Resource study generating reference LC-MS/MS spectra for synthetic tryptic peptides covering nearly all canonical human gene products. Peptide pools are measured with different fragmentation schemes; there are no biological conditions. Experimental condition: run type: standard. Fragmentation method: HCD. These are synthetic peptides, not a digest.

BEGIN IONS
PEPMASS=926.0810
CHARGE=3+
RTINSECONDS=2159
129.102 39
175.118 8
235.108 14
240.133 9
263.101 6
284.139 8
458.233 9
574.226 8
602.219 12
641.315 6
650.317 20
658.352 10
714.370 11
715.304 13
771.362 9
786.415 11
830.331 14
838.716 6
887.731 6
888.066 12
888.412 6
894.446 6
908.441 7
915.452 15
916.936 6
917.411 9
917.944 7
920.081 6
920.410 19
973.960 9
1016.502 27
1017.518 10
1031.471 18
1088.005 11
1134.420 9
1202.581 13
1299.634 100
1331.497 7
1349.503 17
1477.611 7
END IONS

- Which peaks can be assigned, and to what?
  175.12 y1; 458.23 y4; 658.35 y6; 786.42 y7; 915.45 y8; 1016.50 y9; 1202.58 y10; 1299.63 y11; 650.32 y11++; 714.37 y12++; 973.96 y17++; 1031.47 y18++; 1088.01 y19++; 838.72 y22+++; 263.10 b2; 602.22 b5; 715.30 b6; 830.33 b7; 1134.42 b10; 1349.50 b12; 1477.61 b13; 641.32 y6-NH3; 1331.50 b12-H2O; 235.11 a2; 574.23 a5; 920.08 precursor-H2O+++; 920.41 precursor-NH3+++; 284.14 internal PW

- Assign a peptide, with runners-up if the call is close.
  DFSDHLDSGC[Carbamidomethyl]SQKPWTEQSLGPER, 0.99